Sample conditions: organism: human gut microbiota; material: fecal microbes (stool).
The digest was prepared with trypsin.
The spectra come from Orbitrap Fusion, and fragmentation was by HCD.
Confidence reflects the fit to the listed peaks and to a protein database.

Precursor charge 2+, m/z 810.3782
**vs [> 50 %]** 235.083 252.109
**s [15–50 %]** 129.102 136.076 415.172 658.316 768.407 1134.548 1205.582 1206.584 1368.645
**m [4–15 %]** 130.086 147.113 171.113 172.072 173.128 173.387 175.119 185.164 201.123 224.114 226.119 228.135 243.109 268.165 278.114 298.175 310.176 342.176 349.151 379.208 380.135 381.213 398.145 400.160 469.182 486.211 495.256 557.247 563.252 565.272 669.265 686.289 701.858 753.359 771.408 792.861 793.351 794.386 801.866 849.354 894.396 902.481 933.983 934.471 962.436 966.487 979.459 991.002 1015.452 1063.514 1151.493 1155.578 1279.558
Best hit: NHYAAEYIYNAYK
ID confidence: 99%
PTMs: none; Monoisotopic mass: 1618.7416 Da; Mass error: +0.1 ppm; Matched intensity: 71%; Measured neutral mass: 1618.742 Da; Residues whose order the peaks leave open: none
Peak identities: 147.113 (y_1), 310.176 (y_2), 381.213 (y_3), 495.256 (y_4), 658.316 (y_5), 771.408 (y_6), 934.471 (y_7), 1063.514 (y_8), 1134.548 (y_9), 1205.582 (y_10), 1368.645 (y_11), 753.359 (y_12++), 252.109 (b_2), 415.172 (b_3), 486.211 (b_4), 557.247 (b_5), 686.289 (b_6), 849.354 (b_7), 962.436 (b_8), 563.252 (b_9++), 129.102 (y_1-H2O), 130.086 (y_1-NH3), 235.083 (b_2-NH3), 398.145 (b_3-NH3), 469.182 (b_4-NH3), 669.265 (b_6-NH3), 224.114 (a_2), 801.866 (precursor-NH3++), 278.114 (internal-YN), 349.151 (internal-YNA), 136.076 (imm(Y)), 1206.584 (y_10 M+1)